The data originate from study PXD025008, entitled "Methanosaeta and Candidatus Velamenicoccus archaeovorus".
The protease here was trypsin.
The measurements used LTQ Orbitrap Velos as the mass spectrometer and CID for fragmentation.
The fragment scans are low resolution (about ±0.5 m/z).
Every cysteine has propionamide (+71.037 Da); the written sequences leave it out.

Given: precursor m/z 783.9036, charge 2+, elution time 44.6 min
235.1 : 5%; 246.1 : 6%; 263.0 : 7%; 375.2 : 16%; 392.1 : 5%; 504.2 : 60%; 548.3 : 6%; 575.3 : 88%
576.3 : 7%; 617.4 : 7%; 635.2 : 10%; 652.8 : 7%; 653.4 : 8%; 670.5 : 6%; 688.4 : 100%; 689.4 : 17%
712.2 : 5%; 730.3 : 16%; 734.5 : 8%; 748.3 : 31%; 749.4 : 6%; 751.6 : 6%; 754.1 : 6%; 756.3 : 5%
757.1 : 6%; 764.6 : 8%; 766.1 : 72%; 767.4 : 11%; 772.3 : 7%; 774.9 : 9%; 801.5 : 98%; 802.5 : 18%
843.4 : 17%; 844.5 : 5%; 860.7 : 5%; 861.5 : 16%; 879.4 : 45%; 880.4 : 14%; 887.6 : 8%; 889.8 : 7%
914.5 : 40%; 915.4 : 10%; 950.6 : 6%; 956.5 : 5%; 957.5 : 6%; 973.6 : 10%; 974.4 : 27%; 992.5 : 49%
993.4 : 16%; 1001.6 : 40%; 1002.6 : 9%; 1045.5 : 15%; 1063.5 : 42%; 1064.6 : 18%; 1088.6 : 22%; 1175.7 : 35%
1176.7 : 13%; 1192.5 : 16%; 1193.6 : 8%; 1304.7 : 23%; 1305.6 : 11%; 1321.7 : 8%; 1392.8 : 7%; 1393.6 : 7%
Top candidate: VYESSSLIIAEEAR - firm
Mods: none
Molecular formula: C68H111N17O25
Share of listed intensity explained: 82%
Backbone bonds with an ion: 13 of 13
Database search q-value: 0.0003
Precursor neutral mass: 1565.793 Da
Stretches of unproven order: none
Fragment matches: 235.1 -> a2 | 246.1 -> y2 | 263.0 -> b2 | 375.2 -> y3 | 392.1 -> b3 | 504.2 -> y4 | 548.3 -> b5-H2O | 575.3 -> y5 | 576.3 -> y5 M+1 | 635.2 -> b6-H2O | 652.8 -> y12++ | 670.5 -> y6-H2O | 688.4 -> y6 | 689.4 -> y6 M+1 | 734.5 -> y13++ | 748.3 -> b7-H2O | 749.4 -> b7-H2O M+1 | 774.9 -> parent-H2O++ | 801.5 -> y7 | 802.5 -> y7 M+1 | 861.5 -> b8-H2O | 879.4 -> b8 | 880.4 -> b8 M+1 | 914.5 -> y8 | 915.4 -> y8 M+1 | 974.4 -> b9-H2O | 992.5 -> b9 | 993.4 -> b9 M+1 | 1001.6 -> y9 | 1002.6 -> y9 M+1 | 1045.5 -> b10-H2O | 1063.5 -> b10 | 1064.6 -> b10 M+1 | 1088.6 -> y10 | 1175.7 -> y11 | 1176.7 -> y11 M+1 | 1192.5 -> b11 | 1193.6 -> b11 M+1 | 1304.7 -> y12 | 1305.6 -> y12 M+1 | 1321.7 -> b12 | 1392.8 -> b13 | 1393.6 -> b13 M+1